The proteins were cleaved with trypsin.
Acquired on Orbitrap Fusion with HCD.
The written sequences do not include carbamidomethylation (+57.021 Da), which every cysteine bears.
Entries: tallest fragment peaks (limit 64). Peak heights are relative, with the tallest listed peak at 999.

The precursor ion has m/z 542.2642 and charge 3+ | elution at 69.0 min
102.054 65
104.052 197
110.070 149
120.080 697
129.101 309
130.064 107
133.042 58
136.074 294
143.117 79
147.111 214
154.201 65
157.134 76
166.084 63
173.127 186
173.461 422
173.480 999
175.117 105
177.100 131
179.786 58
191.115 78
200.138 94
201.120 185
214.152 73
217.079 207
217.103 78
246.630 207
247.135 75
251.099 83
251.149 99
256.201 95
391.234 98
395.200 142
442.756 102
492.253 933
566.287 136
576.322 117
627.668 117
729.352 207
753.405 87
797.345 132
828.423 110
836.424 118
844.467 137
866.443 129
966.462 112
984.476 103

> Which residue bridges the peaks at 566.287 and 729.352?
Gap 163.065: tyrosine (Y), residue mass 163.063.

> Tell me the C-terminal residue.
Arginine, written R.

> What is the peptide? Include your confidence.
TDVLHYVSSMPYGR, high, 99%

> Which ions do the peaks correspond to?
104.052: immonium M
110.070: immonium H
136.074: immonium Y
175.117: y1
217.079: b2
246.630: y4++
395.200: y3
492.253: y4
566.287: b5
729.352: b6
797.345: y7
828.423: b7
984.476: b9-H2O